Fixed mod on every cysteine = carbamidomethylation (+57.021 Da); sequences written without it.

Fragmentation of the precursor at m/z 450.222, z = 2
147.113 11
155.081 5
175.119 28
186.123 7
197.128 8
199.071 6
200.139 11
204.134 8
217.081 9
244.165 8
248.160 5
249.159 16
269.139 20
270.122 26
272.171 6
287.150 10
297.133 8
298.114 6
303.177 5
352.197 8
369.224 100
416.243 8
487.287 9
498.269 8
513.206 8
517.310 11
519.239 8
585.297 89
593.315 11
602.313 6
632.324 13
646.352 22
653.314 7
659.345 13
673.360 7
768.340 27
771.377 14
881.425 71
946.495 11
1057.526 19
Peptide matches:
1. QWSEPPR - 99%
Elemental formula: C40H58N12O12 | Share of listed intensity explained: 44% | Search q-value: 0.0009 | Protein's organism: Homo sapiens
Fragment annotation: y1 (175.119), SE-H2O internal (199.071), SE internal (217.081), y2 (272.171), a2 (287.150), b2-H2O (297.133), y3-NH3 (352.197), y3 (369.224), y4 (498.269), b4-H2O (513.206), y5 (585.297), y6 (771.377)

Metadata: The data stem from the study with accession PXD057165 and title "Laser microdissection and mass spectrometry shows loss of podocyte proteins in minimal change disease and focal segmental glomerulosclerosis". The sample analysed here came from Homo sapiens. Sample conditions: material: kidney glomeruli (laser-microdissected, FFPE biopsy); clinical group: membranous nephropathy. Enzymatic digestion was performed using trypsin. MS used: Q Exactive.